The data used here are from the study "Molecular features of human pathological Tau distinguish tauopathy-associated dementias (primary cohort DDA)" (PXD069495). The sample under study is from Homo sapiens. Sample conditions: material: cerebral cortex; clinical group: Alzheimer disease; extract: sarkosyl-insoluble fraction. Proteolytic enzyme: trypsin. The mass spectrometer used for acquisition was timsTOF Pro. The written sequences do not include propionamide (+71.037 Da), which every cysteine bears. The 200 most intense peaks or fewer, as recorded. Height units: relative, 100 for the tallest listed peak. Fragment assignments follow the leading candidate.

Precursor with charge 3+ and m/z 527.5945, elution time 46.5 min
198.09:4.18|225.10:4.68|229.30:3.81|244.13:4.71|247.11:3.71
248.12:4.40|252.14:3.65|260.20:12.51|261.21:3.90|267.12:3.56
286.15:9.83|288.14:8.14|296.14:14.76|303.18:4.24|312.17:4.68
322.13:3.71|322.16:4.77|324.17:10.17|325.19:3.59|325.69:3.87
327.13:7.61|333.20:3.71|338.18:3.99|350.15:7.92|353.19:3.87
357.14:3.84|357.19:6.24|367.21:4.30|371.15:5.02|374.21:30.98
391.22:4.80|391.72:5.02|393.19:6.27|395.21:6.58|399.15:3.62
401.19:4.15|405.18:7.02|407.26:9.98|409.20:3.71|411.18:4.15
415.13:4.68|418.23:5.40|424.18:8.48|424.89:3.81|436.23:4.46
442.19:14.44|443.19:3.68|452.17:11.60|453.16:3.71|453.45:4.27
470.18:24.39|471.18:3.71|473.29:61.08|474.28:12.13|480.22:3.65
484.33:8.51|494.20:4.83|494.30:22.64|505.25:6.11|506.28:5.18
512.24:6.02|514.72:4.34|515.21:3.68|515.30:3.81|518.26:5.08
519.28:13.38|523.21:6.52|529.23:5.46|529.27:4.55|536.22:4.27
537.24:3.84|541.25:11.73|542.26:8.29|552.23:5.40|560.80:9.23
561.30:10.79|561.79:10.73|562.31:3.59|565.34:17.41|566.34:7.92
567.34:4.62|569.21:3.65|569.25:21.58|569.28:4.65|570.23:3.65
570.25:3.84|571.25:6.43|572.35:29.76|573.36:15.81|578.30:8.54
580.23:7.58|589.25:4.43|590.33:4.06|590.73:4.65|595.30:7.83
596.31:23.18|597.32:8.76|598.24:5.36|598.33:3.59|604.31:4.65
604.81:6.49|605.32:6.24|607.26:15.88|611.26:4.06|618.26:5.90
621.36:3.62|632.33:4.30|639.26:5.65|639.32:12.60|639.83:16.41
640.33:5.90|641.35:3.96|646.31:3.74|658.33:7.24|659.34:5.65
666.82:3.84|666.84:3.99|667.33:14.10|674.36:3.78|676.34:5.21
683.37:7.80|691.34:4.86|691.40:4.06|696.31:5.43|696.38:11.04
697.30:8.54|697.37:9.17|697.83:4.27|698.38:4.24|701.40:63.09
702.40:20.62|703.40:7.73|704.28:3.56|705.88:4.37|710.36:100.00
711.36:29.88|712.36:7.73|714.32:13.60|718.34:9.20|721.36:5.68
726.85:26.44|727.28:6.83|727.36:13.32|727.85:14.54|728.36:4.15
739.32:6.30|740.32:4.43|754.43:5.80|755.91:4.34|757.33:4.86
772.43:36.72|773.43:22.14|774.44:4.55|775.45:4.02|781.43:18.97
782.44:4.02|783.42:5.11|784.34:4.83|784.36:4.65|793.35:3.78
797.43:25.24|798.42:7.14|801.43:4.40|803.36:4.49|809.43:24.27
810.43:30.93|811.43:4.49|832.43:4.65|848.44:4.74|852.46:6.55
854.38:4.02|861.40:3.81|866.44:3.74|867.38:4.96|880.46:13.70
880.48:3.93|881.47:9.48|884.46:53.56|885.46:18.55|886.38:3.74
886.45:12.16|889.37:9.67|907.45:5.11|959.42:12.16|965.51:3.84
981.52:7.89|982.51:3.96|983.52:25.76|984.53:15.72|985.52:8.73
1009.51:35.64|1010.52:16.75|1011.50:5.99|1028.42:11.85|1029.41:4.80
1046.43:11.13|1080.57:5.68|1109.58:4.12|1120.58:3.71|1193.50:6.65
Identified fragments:
  260.20 y2
  407.26 y3
  494.30 y4
  565.34 y5
  696.38 y6
  797.43 y7
  884.46 y8
  983.52 y9
  1120.58 y10
  560.80 y10²⁺
  604.31 y11²⁺
  639.83 y12²⁺
  726.85 y13²⁺
  598.24 b6
  697.30 b7
  784.34 b8
  866.44 y8-H2O
  965.51 y9-H2O
  595.30 y11-H2O²⁺
  718.34 y13-NH3²⁺
  580.23 b6-H2O
  867.38 b9-H2O
  296.14 ASH internal
  324.17 SHV internal
  470.18 CASH internal
  561.30 y10²⁺ isotope
  566.34 y5 isotope
  567.34 y5 2nd isotope
  604.81 y11²⁺ isotope
  640.33 y12²⁺ isotope
  798.42 y7 isotope
  885.46 y8 isotope
  984.53 y9 isotope
Proposed sequence: GACASHVSTMASFLK
Probability: 99%
Precursor error: +8.2 ppm
Cleavages seen: 12 of 14
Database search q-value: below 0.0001
Species: Homo sapiens
Observed mass: 1579.762 Da
Order not fixed by the main ion series: G1-A2, L14-K15